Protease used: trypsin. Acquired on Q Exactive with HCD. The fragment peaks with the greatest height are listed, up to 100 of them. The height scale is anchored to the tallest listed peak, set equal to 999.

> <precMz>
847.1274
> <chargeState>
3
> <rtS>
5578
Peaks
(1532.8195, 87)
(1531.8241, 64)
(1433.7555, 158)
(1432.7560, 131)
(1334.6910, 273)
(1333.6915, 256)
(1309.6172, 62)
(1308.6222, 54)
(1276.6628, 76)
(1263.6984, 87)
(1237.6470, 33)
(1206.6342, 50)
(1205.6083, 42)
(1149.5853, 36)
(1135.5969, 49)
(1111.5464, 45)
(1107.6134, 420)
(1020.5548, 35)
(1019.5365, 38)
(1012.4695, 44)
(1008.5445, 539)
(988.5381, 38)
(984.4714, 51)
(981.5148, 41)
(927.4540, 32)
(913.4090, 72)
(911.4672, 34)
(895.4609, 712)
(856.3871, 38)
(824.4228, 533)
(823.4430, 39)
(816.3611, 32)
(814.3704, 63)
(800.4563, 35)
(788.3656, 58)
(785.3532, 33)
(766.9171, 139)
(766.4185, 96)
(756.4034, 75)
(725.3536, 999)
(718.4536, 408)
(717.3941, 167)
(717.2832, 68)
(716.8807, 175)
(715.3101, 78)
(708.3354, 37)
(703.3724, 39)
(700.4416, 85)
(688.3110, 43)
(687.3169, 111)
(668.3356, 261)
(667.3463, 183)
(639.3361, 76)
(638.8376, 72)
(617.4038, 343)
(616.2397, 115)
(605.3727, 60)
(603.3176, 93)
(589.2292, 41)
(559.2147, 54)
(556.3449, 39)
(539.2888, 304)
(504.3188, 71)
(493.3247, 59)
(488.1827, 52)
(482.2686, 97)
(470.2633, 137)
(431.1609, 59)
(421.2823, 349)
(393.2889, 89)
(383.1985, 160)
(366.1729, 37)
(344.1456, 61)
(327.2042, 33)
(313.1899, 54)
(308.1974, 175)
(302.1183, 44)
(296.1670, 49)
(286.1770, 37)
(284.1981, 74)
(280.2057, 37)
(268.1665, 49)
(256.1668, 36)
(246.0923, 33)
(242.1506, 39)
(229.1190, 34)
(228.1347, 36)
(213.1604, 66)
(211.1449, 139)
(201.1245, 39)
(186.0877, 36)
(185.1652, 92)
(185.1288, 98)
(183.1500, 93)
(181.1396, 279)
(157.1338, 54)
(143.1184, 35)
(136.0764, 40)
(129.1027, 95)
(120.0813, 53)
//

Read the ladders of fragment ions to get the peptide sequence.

The precursor m/z of 847.1274 at charge 3+ translates to a neutral mass of 2538.360 Da.

Starting from water plus a proton (19.018), the y series reads from the C-terminus:
y1 181.1396: +162.1218 = R(+6.02)
y2 296.1670: +115.0274 = D
y3 383.1985: +87.0315 = S
y4 482.2686: +99.0701 = V
y5 539.2888: +57.0202 = G
y6 668.3356: +129.0468 = E
y7 725.3536: +57.0180 = G
y8 824.4228: +99.0692 = V
y9 895.4609: +71.0381 = A
y10 1008.5445: +113.0836 = L/I
y11 1107.6134: +99.0689 = V
y? 1263.6984: +156.0850 = maybe R, or G + V; order not shown
Final y -> MH+: 1275.67 = an unassigned stretch

Series: b; read from: N-terminus; start: a proton (1.007):
b2 211.1449: +210.1376 = maybe L/I + P; order not shown
b3 308.1974: +97.0525 = P
b4 421.2823: +113.0849 = L/I
b6 617.4038: +196.1215 = maybe P + V; order not shown
b7 718.4536: +101.0498 = T
b? 1276.6628: +558.2092 = an unassigned stretch
b? 1333.6915: +57.0287 = G
b? 1432.7560: +99.0645 = V
b? 1531.8241: +99.0681 = V

Together the steps give <210.1376>PL<196.1215>T<558.2092>GVVLAVGEGVSDR(+6), with each open stretch written as its mass. Mass does not tell L from I, so L stands for either.

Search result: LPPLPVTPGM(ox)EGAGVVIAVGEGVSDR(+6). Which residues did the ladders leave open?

LP accounts for the 210.1376 gap (calc. 210.137).
PV accounts for the 196.1215 gap (calc. 196.121).
PGM(ox)EGA accounts for the 558.2092 gap (calc. 558.211).
The whole peptide comes to 2538.346 Da, against 2538.360 measured.

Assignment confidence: very likely
Fragment ions: 157.13 IA-28 internal, 181.14 y_1, 183.15 a_2, 185.13 IA internal, 185.17 VI-28 internal, 186.09 GAG internal, 201.12 VT internal, 211.14 b_2, 213.16 VI internal, 228.13 AGV internal, 256.17 GVV internal, 280.21 a_3, 284.20 VIA internal, 296.17 y_2, 302.12 PGM(ox) internal, 308.20 b_3, 327.20 AGVV internal, 366.17 y_3-17, 383.20 y_3, 393.29 a_4, 421.28 b_4, 431.16 PGM(ox)E internal, 482.27 y_4, 488.18 PGM(ox)EG internal, 504.32 PPLPV internal, 539.29 y_5, 617.40 b_6, 668.34 y_6, 700.44 b_7-18, 718.45 b_7, 725.35 y_7, 824.42 y_8, 895.46 y_9, 911.47 y_19^2, 1008.54 y_10, 1107.61 y_11, 1263.70 y_13, 1276.66 b_13, 1333.69 b_14, 1334.69 b_14+i, 1432.76 b_15, 1433.76 b_15+i, 1531.82 b_16, 1532.82 b_16+i